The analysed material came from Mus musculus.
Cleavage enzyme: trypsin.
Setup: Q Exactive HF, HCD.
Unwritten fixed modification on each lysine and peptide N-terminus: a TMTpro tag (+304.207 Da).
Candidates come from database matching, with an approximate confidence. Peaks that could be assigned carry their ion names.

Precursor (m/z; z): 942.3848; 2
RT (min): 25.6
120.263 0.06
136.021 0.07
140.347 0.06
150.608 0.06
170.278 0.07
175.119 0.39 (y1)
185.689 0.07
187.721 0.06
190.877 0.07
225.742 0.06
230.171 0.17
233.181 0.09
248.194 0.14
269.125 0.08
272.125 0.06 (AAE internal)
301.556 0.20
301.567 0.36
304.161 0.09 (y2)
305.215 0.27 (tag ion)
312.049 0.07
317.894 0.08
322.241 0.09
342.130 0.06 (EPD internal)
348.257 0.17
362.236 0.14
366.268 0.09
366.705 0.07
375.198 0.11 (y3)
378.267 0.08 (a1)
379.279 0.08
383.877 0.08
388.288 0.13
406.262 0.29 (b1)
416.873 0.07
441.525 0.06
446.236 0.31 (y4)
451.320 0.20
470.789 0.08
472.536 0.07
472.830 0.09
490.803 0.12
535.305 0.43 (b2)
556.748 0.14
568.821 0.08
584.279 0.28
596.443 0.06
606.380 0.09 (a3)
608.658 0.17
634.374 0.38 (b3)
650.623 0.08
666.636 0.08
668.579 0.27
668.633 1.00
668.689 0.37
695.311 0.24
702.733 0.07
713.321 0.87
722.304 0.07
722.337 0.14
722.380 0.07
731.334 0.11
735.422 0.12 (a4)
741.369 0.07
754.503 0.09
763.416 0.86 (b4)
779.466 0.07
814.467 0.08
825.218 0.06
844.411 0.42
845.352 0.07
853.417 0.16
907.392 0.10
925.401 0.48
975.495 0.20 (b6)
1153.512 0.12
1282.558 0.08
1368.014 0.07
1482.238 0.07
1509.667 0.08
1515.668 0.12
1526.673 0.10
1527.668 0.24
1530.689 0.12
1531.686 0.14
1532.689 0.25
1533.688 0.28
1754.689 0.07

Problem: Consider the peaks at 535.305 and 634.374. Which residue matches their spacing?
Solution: The separation is 99.069, consistent with valine (V) at residue mass 99.068.

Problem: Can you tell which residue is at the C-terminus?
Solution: Arginine, R.

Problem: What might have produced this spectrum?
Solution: TEVEPDES[+79.9663]S[+79.9663]AAER - 0.99

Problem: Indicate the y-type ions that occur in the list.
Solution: y1, y2, y3 and y4.